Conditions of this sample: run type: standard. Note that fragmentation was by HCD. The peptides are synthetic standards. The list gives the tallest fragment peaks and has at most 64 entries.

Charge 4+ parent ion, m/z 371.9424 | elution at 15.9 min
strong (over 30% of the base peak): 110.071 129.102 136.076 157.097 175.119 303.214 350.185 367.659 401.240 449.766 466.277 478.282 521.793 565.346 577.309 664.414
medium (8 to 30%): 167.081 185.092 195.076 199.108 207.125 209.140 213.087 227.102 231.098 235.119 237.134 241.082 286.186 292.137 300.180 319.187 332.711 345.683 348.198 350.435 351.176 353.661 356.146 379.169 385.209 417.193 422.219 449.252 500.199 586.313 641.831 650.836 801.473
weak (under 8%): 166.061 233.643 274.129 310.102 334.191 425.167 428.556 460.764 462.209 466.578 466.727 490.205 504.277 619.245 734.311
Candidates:
#1 SPEESGPHVVYKR (prob. 99%)
Modifications: none
Formula: C65H101N19O21
Monoisotopic mass: 1483.7419 Da
Mass error: -1.0 ppm
Matched intensity: 78%
Cleavages seen: 12 of 12
Matched peaks: 175.119 -> y1, 303.214 -> y2, 466.277 -> y3, 233.643 -> y3²⁺, 565.346 -> y4, 664.414 -> y5, 332.711 -> y5²⁺, 801.473 -> y6, 401.240 -> y6²⁺, 449.766 -> y7²⁺, 300.180 -> y7³⁺, 478.282 -> y8²⁺, 319.187 -> y8³⁺, 521.793 -> y9²⁺, 348.198 -> y9³⁺, 586.313 -> y10²⁺, 650.836 -> y11²⁺, 466.578 -> y12³⁺, 350.185 -> y12⁴⁺, 185.092 -> b2, 286.186 -> y2-NH3, 449.252 -> y3-NH3, 577.309 -> y10-H2O²⁺, 641.831 -> y11-H2O²⁺, 167.081 -> b2-H2O, 425.167 -> b4-H2O, 157.097 -> a2, 199.108 -> int(PE-CO), 207.125 -> int(PH-CO), 209.140 -> int(HV-CO), 227.102 -> int(PE), 235.119 -> int(PH), 237.134 -> int(HV), 356.146 -> int(PEE), 500.199 -> int(PEESG), 110.071 -> imm(H), 136.076 -> imm(Y), 350.435 -> y12⁴⁺+i